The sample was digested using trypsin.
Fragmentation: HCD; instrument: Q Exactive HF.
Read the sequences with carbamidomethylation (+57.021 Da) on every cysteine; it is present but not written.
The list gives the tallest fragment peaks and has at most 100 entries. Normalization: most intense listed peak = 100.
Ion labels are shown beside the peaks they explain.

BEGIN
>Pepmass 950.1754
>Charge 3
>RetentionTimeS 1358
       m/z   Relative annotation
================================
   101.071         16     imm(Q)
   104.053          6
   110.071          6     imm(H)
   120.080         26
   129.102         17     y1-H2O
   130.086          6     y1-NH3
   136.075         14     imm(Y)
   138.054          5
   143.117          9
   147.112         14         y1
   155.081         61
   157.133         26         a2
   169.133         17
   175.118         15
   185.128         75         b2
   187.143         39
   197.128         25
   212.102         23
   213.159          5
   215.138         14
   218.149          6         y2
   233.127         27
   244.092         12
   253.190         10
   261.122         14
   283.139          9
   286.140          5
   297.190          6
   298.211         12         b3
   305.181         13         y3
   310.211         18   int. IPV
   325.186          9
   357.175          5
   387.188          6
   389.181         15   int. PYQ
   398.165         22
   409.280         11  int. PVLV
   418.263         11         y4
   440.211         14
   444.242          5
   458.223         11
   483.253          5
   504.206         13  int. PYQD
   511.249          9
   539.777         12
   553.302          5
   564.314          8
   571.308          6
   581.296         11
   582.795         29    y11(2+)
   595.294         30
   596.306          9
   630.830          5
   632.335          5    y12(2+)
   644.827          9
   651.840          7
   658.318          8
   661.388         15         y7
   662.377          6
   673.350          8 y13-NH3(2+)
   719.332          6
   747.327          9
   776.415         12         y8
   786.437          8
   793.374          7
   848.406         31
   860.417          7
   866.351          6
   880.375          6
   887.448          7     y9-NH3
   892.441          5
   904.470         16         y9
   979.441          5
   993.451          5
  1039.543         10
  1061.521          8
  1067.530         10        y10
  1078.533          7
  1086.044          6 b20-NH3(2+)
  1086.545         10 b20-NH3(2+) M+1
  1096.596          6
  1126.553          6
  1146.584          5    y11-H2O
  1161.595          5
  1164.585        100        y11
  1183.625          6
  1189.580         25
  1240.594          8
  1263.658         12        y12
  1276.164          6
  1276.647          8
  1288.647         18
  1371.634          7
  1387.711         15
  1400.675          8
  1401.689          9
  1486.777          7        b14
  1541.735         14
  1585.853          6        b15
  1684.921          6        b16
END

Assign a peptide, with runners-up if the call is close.
IAIPVLVIHGDDDQVVPYQDSGVLSAK, 99%

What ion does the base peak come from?
That's y11 at m/z 1164.585, in other words the last 11 residues (PYQDSGVLSAK), charge 1+.